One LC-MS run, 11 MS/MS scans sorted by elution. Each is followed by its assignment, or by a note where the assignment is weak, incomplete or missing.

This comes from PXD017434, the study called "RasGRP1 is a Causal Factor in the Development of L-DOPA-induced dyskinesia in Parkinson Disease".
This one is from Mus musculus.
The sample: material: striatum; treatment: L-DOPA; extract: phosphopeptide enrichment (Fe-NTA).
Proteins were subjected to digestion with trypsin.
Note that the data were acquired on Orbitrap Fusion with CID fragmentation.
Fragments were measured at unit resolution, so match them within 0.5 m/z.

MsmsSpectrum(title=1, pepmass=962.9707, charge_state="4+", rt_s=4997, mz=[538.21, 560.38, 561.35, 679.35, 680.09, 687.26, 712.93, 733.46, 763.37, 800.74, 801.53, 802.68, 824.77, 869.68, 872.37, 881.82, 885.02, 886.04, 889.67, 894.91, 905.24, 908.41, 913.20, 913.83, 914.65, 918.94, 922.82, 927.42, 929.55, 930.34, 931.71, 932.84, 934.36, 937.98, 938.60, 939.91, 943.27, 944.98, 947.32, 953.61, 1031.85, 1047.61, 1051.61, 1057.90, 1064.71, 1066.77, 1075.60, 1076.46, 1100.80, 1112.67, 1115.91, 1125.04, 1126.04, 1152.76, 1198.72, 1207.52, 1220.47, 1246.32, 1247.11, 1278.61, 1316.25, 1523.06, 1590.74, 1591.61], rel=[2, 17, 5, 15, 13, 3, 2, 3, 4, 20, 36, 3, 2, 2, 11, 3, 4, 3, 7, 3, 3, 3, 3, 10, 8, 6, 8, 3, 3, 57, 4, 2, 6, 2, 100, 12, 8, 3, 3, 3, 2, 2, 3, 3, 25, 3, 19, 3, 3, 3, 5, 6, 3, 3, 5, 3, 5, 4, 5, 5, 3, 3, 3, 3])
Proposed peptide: (tmt)-ASAPRPPPAPADGADPAPVEESEARPDGEGS(ph)PSK(tmt) via the M+1 peak - 0.85
Molecular formula: C155[13C]8H258N43[15N]2O60P | Measured neutral mass: 3847.854 Da (M+1 peak) | Order taken from the database: A1-D12, G13-D15, P16-A17, P18-E20, E21-S31, P32-K34
Peak labels: y3 at 560.38 | y3 13C at 561.35 | b12++ at 679.35 | b15++ at 800.74 | y7-H3PO4 at 872.37 | b17++ at 885.02 | parent-H3PO4++++ at 938.60 | b20++ at 1047.61 | y19-H3PO4++ at 1075.60

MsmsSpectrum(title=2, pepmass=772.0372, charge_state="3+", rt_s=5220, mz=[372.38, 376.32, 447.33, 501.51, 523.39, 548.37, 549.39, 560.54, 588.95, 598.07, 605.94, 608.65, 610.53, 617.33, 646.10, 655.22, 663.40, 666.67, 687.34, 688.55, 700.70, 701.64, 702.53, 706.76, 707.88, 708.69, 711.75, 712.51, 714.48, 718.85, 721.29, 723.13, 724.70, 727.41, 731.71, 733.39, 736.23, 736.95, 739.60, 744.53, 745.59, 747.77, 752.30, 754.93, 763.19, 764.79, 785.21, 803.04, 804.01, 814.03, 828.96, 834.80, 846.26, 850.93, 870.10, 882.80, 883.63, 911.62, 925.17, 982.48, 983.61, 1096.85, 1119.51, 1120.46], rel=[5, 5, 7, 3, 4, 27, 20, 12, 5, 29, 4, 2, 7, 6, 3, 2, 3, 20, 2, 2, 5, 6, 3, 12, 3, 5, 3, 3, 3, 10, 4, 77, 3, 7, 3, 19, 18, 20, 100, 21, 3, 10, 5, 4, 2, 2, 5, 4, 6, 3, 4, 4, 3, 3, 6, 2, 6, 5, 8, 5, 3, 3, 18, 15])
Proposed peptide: (tmt)-SHSS(ph)PSLNPDAS(ph)PVTAK(tmt) via the M+1 peak - 0.45; alternatively (tmt)-S(ph)HSSPSLNPDAS(ph)PVTAK(tmt) via the M+1 peak - 0.25; alternatively (tmt)-SHS(ph)SPSLNPDAS(ph)PVTAK(tmt) via the M+1 peak - 0.20; alternatively (tmt)-SHSSPS(ph)LNPDAS(ph)PVTAK(tmt) via the M+1 peak - 0.05
The doubt is over which residue is modified.
Measured neutral mass: 2313.090 Da (M+1 peak)
Peak labels for the first candidate: y1 at 376.32 | y2 at 447.33 | y3 at 548.37 | b8++ at 560.54 | y9++ at 598.07 | y10-H3PO4++ at 605.94 | b10-H3PO4++ at 617.33 | b10++ or y16+++ at 666.67 | b12-H3PO4++ at 736.23 | y5 at 744.53 | y5 13C at 745.59 | y6 at 911.62 | y7 at 982.48 | y7 13C at 983.61 | b8 at 1119.51 | b8 13C at 1120.46

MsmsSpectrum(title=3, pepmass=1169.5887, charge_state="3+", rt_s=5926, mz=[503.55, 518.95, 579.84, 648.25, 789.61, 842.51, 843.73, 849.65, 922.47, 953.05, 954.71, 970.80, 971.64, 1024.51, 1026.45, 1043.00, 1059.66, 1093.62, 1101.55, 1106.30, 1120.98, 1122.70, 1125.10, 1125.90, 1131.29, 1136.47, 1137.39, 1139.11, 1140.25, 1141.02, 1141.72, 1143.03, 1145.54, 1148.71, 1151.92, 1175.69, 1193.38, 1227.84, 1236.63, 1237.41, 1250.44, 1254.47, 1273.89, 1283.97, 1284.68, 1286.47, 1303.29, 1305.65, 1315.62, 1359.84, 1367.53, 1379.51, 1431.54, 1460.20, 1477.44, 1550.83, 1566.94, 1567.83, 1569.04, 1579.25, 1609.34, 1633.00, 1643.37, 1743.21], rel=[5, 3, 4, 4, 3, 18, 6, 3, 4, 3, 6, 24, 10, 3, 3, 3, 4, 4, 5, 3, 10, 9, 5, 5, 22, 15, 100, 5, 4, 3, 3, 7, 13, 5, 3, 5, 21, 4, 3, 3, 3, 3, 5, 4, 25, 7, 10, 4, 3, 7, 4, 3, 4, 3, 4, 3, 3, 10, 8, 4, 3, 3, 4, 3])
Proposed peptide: (tmt)-ARPSQLPEQSSSAQQN(deam)GS(ph)VSDISPVQAAK(tmt) - 0.45; alternatively (tmt)-ARPSQLPEQSSSAQQNGSVSDIS(ph)PVQAAK(tmt) via the M+1 peak - 0.20
Measured neutral mass: 3505.744 Da
Peak labels for the first candidate: y6 at 842.51 | b16++ at 970.80 | y20++ at 1136.47 | parent-H3PO4+++ at 1137.39 | b20++ at 1175.69 | b9 at 1236.63 | b10-H2O at 1305.65 | y13 at 1567.83

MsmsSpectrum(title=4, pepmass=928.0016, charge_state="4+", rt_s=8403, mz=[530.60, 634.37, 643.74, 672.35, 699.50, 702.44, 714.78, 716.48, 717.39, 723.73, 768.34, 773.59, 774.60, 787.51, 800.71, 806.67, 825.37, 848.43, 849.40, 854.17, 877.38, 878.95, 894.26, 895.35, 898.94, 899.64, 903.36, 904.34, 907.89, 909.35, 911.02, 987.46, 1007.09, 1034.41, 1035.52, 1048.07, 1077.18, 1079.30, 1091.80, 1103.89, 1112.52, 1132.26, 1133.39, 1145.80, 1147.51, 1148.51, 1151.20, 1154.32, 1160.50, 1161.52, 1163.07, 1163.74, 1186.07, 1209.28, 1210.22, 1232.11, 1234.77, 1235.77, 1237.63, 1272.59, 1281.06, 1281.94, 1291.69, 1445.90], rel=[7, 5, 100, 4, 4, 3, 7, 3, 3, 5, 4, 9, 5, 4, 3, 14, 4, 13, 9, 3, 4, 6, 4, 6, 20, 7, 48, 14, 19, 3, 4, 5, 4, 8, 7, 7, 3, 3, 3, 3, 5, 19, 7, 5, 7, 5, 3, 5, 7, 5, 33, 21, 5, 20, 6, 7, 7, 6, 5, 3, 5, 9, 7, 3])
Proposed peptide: (tmt)-GEETAMWISGPGPAPSK(tmt)ST(ph)PEK(tmt)LNVK(tmt) via the M+1 peak - 0.35; alternatively (tmt)-GEETAMWISGPGPAPSK(tmt)S(ph)TPEK(tmt)LNVK(tmt) via the M+1 peak - 0.30; alternatively (tmt)-GEETAMWISGPGPAPS(ph)K(tmt)STPEK(tmt)LNVK(tmt) via the M+1 peak - 0.25
The doubt is over which residue is modified.
Measured neutral mass: 3707.977 Da (M+1 peak)
Peak labels for the first candidate: y7++ at 643.74 | y4 at 702.44 | b5 at 717.39 | y16+++ at 806.67 | b6 at 848.43 | b6 13C at 849.40 | parent-H3PO4++++ at 903.36 | b7 at 1034.41 | b7 13C at 1035.52 | y14++ at 1132.26 | b8 at 1147.51 | b8 13C at 1148.51 | b19-H3PO4++ at 1163.07 | y16++ at 1209.28 | b9 at 1234.77 | b9 13C at 1235.77 | b10 at 1291.69

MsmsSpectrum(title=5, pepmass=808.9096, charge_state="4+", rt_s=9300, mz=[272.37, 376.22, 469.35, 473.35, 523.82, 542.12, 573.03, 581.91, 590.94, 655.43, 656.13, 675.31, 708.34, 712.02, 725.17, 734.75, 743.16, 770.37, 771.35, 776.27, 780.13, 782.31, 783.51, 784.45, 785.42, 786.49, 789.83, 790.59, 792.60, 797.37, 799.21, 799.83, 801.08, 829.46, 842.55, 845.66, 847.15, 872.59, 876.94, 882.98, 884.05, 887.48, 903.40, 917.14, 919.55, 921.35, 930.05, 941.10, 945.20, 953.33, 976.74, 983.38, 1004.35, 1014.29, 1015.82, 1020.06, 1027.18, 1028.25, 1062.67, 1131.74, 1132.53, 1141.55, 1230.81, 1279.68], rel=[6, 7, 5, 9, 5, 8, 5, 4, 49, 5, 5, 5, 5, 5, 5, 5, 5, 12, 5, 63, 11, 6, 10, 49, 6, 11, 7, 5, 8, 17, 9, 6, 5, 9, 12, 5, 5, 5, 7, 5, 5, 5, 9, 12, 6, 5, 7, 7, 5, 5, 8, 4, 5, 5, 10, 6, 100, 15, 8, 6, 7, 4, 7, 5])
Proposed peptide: (tmt)-WIEGTNHEISSLPETEPLQS(ph)PTTK(tmt) - 0.75
Measured neutral mass: 3231.609 Da
Peak labels: y1 at 376.22 | y8++ at 590.94 | y4 at 675.31 | y11++ or y12-H3PO4++ at 770.37 | parent-H3PO4++++ at 784.45 | b12++ at 799.21 | y5 at 842.55 | y6-H3PO4 at 872.59 | b14-NH3++ or b14-H2O++ at 903.40 | b16++ at 1027.18 | b20-H3PO4++ at 1230.81

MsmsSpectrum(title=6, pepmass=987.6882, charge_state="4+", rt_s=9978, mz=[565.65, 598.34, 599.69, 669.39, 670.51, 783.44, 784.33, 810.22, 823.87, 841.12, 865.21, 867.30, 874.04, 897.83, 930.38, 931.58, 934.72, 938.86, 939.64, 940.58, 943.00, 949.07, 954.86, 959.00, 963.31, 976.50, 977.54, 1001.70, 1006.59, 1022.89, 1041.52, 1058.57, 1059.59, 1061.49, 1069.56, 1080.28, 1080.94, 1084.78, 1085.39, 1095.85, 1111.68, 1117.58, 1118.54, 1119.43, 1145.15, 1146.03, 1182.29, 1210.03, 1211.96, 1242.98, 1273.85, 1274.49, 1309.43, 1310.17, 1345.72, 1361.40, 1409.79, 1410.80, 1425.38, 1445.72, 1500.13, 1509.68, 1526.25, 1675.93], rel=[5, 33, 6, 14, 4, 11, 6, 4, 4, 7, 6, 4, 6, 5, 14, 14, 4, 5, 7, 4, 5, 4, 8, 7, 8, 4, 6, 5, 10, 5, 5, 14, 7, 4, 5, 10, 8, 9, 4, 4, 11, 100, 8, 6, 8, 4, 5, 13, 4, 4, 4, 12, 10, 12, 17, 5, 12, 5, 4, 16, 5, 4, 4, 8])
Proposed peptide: (tmt)-GVNFAEEPMRS(ph)DSEN(deam)GEEEEAAEAGAFNAPVINR via the M+1 peak - 0.80; alternatively (tmt)-GVN(deam)FAEEPMRS(ph)DSENGEEEEAAEAGAFNAPVINR via the M+1 peak - 0.10
Measured neutral mass: 3946.724 Da (M+1 peak)
Peak labels for the first candidate: y5 at 598.34 | y6 at 669.39 | y6 13C at 670.51 | y7 at 783.44 | y7 13C at 784.33 | y8 or b14++ at 930.38 | parent-H3PO4++++ at 963.31 | b7 at 976.50 | y10-NH3 at 1041.52 | y10 at 1058.57 | y10 13C at 1059.59 | b17++ at 1080.28 | b18-H3PO4++ at 1095.85 | y11-H2O at 1111.68 | y31-H3PO4+++ at 1117.58 | b20++ at 1274.49 | b21++ at 1309.43 | b23++ at 1409.79 | b26-H2O++ at 1500.13

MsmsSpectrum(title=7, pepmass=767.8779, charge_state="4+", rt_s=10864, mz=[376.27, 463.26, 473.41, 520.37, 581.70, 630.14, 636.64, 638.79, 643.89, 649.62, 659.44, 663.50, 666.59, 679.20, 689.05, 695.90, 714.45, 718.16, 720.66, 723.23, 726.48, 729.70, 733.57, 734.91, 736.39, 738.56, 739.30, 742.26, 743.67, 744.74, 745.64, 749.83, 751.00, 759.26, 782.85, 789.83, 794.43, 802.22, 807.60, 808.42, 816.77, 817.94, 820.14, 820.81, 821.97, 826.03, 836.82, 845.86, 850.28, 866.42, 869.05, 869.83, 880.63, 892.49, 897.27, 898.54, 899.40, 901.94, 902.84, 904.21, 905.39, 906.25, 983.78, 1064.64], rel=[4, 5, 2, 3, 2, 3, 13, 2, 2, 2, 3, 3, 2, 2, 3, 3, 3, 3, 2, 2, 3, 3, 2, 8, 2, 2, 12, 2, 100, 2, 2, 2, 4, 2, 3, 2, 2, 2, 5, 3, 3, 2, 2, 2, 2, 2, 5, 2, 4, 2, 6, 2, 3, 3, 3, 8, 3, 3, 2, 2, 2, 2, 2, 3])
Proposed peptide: (tmt)-LEASYSDS(ph)PPGEEDLLVHVAEGSK(tmt) via the M+1 peak - 0.55; alternatively (tmt)-LEASYS(ph)DSPPGEEDLLVHVAEGSK(tmt) via the M+1 peak - 0.05
The doubt is over which residue is modified.
Measured neutral mass: 3067.482 Da (M+1 peak)
Peak labels for the first candidate: y1 at 376.27 | y2 at 463.26 | y3 at 520.37

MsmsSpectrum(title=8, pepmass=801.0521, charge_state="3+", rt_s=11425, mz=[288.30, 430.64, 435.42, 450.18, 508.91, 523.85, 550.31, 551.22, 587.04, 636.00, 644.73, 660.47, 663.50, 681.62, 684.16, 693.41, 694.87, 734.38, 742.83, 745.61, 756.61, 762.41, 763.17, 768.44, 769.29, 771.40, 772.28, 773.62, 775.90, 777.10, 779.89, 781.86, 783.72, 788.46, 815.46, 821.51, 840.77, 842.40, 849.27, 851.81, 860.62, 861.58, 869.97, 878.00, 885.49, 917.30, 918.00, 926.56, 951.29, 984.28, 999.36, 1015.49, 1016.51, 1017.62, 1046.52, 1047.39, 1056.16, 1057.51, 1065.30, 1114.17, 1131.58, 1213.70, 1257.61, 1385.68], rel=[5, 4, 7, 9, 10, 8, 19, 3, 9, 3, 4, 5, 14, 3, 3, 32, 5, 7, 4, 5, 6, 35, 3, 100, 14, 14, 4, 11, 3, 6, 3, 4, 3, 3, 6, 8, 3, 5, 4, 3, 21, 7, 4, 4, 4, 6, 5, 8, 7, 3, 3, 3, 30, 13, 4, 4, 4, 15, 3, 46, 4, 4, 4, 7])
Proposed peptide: (tmt)-NMANLSGVN(deam)GS(ph)PQSALDFIR - 0.90
Molecular formula: C96[13C]4H163N27[15N]O36PS | Measured neutral mass: 2400.134 Da | Order taken from the database: N1-N4, P12-Q13, S14-A15
Peak labels: y2 at 288.30 | y3 at 435.42 | b8++ at 508.91 | y9++ at 523.85 | y4 at 550.31 | y4 13C at 551.22 | y11-H3PO4++ at 587.04 | y11++ at 636.00 | b4 at 660.47 | y5 at 663.50 | y12++ at 693.41 | y13++ at 742.83 | y14-H2O++ at 762.41 | parent-H3PO4+++ at 768.44 | y14++ at 771.40 | b5 at 773.62 | y7 at 821.51 | b6-H2O at 842.40 | b6 at 860.62 | b6 13C at 861.58 | b15++ at 869.97 | b16++ at 926.56 | b8 at 1016.51 | b8 13C at 1017.62 | y9 at 1046.52 | b18++ at 1057.51 | b19-H3PO4++ at 1065.30 | b19++ at 1114.17 | b9 at 1131.58 | y10 at 1213.70 | b11-H3PO4 at 1257.61 | y12 at 1385.68

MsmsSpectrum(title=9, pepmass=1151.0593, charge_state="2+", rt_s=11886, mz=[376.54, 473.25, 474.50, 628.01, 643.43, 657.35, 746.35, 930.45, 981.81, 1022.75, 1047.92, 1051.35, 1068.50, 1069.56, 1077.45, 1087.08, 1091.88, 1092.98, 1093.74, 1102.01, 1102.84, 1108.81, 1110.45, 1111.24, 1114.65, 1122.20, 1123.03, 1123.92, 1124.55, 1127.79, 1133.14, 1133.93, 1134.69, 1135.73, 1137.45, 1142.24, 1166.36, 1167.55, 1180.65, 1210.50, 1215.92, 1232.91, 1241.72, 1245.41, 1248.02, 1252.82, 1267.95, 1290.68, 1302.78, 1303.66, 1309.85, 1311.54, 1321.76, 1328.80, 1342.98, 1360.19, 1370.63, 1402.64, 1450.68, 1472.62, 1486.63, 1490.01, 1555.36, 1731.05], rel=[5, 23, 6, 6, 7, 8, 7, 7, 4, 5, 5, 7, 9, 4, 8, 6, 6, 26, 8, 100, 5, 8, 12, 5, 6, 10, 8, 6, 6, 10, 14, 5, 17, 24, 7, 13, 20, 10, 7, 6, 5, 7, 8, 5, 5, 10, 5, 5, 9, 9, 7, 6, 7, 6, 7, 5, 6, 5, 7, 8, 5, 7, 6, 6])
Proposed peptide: (tmt)-SSSMS(ph)YVDGFIGTWPK(tmt) via the M+1 peak - 0.20; alternatively (tmt)-S(ph)SSMSYVDGFIGTWPK(tmt) via the M+1 peak - 0.15; alternatively (tmt)-SSS(ph)MSYVDGFIGTWPK(tmt) via the M+1 peak - 0.15; alternatively (tmt)-SS(ph)SMSYVDGFIGTWPK(tmt) via the M+1 peak - 0.15
The doubt is over which residue is modified.
Measured neutral mass: 2300.104 Da (M+1 peak)
Peak labels for the first candidate: y2 or b3-H2O at 473.25 | y6 at 930.45 | b7 at 1051.35 | b8-H3PO4 at 1068.50 | b8-H3PO4 13C at 1069.56 | y7 at 1077.45 | parent-H3PO4++ at 1102.01 | y8 at 1134.69 | b8 at 1166.36 | b8 13C at 1167.55 | b10 at 1370.63

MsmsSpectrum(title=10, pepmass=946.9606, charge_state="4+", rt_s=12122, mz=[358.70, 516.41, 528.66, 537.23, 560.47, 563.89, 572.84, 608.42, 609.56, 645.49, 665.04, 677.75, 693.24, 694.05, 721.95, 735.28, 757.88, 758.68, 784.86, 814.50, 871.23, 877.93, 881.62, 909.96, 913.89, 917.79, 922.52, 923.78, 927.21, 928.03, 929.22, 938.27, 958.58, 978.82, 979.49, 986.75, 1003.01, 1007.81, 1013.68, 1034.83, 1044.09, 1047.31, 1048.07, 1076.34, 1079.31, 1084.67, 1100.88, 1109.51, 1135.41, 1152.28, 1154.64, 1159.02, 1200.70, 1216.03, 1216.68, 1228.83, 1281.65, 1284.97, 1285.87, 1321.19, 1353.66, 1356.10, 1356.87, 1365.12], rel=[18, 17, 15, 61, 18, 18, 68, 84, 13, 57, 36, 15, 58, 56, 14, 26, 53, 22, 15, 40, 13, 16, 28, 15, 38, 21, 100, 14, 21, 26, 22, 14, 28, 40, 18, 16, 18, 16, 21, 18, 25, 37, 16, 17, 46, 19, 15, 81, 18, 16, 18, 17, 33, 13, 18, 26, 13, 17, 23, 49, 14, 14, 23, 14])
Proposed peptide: (tmt)-ASQEPFS(ph)PAEDVMETDLLEGLAANQDRPSK(tmt) via the M+1 peak - 0.98
Molecular formula: C153[13C]8H258N39[15N]2O59PS | Measured neutral mass: 3783.813 Da (M+1 peak) | Order taken from the database: A1-Q3, P5-S7, A9-E10, M13-E14, T15-L17, E19-G20, N24-R27, P28-K30
Peak labels: b3 at 516.41 | y7++ at 537.23 | y3 at 560.47 | y8++ at 572.84 | y9++ at 608.42 | b4 at 645.49 | y10++ at 665.04 | y12++ at 757.88 | y13++ or y5-NH3 at 814.50 | y22+++ at 877.93 | parent-H3PO4++++ at 922.52 | b7-H3PO4 at 958.58 | y16++ at 978.82 | y26+++ at 1047.31 | b17++ at 1079.31 | y18++ at 1109.51 | b18++ or b8-H2O at 1135.41 | y19++ at 1159.02 | y20++ at 1216.03 | b20++ at 1228.83 | b21++ at 1284.97 | b10 at 1353.66 | y23++ at 1365.12

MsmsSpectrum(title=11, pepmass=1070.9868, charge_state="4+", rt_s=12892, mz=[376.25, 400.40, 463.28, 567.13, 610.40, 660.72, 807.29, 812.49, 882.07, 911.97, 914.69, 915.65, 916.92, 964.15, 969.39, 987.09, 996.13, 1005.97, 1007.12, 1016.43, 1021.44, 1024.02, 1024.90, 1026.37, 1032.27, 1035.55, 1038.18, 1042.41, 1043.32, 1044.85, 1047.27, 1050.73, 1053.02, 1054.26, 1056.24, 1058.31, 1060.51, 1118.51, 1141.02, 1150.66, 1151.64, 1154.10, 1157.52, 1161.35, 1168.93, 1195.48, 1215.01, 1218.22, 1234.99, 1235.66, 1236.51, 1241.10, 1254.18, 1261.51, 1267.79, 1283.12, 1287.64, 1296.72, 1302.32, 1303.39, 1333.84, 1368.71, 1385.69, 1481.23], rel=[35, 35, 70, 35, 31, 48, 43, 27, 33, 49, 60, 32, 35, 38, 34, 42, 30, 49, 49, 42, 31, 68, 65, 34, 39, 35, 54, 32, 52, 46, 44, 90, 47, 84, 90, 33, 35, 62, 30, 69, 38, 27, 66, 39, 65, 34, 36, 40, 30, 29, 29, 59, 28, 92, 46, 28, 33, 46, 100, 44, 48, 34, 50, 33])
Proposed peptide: (tmt)-GLPYGGS(ph)C(cam)GGGIDGGGSSVTTSGEFSNDITELEDSFSK(tmt) via the M+1 peak - 0.30; alternatively (tmt)-GLPYGGSC(cam)GGGIDGGGS(ph)SVTTSGEFSNDITELEDSFSK(tmt) via the M+1 peak - 0.10; alternatively (tmt)-GLPYGGSC(cam)GGGIDGGGSS(ph)VTTSGEFSNDITELEDSFSK(tmt) via the M+1 peak - 0.10; alternatively (tmt)-GLPYGGSC(cam)GGGIDGGGSSVTTS(ph)GEFSNDITELEDSFSK(tmt) via the M+1 peak - 0.05
The doubt is over which residue is modified.
Measured neutral mass: 4279.918 Da (M+1 peak)
Peak labels for the first candidate: y1 at 376.25 | b2 at 400.40 | y2 at 463.28 | y3 at 610.40 | y5 at 812.49 | b9-H3PO4 at 1060.51 | y19++ at 1168.93 | y20++ at 1218.22 | b25-H3PO4++ at 1234.99 | y21++ at 1261.51 | b12-H3PO4 at 1287.64 | y23++ at 1333.84 | b12 at 1385.69